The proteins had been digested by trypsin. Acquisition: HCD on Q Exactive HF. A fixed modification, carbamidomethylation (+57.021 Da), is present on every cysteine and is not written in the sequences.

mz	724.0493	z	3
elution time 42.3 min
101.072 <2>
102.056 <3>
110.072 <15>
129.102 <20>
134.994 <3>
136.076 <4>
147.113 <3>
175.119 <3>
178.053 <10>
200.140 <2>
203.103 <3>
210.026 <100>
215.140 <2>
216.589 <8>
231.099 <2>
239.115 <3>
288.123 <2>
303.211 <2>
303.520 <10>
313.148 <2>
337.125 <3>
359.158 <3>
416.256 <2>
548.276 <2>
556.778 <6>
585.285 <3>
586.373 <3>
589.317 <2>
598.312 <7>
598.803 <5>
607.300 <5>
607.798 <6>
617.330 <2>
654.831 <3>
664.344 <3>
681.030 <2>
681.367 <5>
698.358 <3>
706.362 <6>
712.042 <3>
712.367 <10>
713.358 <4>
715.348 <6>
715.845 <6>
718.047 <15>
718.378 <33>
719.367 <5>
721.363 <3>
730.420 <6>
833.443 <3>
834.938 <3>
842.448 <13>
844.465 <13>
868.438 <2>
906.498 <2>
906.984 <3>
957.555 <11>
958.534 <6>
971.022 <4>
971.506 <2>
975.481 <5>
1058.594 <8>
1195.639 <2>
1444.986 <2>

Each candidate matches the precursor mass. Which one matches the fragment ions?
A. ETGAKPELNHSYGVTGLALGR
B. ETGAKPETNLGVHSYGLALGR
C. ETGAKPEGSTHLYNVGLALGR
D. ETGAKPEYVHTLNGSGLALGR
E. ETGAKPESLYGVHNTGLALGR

Select D (ETGAKPEYVHTLNGSGLALGR). Count of matched b and y ions: 9 for A, 9 for B, 9 for C, 17 for D and 9 for E.

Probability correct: 99%
Ion assignments:
175.119: y(1)
416.256: y(4)
586.373: y(6)
730.420: y(8)
844.465: y(9)
957.555: y(10)
1058.594: y(11)
1195.639: y(12)
842.448: y(16)(2+)
906.498: y(17)(2+)
231.099: b(2)
288.123: b(3)
359.158: b(4)
713.358: b(7)
975.481: b(9)
556.778: b(10)(2+)
607.300: b(11)(2+)
589.317: y(12)-18(2+)
833.443: y(16)-18(2+)
654.831: b(12)-18(2+)
102.056: a(1)
203.103: a(2)
718.047: prec-18(3+)
718.378: prec-17(3+)
110.072: imm(H)
136.076: imm(Y)
607.798: b(11)(2+) M+1